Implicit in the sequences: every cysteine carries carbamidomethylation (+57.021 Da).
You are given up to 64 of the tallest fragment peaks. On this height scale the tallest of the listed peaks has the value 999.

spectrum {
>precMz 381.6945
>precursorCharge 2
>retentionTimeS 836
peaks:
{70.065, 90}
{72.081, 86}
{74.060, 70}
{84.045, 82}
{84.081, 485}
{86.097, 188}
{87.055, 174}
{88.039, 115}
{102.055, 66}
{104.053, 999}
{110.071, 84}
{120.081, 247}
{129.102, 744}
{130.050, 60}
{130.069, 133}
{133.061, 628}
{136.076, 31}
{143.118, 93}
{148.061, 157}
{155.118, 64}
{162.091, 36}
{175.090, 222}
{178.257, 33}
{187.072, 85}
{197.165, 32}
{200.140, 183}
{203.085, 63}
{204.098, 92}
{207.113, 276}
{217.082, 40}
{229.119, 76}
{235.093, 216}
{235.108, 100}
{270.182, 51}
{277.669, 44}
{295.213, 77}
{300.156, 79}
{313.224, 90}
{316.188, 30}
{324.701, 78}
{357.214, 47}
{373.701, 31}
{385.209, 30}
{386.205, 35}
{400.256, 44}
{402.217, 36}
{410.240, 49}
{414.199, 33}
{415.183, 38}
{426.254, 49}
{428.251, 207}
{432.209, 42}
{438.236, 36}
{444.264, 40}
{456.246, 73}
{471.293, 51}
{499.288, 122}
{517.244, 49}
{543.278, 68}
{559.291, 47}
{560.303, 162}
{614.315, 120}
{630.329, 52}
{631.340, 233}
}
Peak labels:
104.053	immonium M
133.061	y1
84.081	immonium K-NH3
631.340	y6
175.090	a2
428.251	int(AKLD)
86.097	immonium L/I
87.055	immonium N
560.303	y5
614.315	y6-NH3
88.039	immonium D
204.098	y2
313.224	int(AKL)
187.072	y2-NH3
300.156	int(LDA)
543.278	y5-NH3
203.085	b2
630.329	b6
426.254	b4-H2O
357.214	int(KLD)
559.291	b5
432.209	y4
444.264	b4
415.183	y4-NH3
414.199	y4-H2O
Potential peptides:
* MAKLDAN, 0.99
Cleavages seen: 6 of 6
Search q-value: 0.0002
Neutral mass: 761.374 Da

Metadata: Sample organism: Homo sapiens. The sample: material: cell lysate affinity pull-down; extract: anti-HA pull-down. The enzyme used for digestion was Glu-C. These are HCD spectra acquired on Orbitrap Fusion Lumos.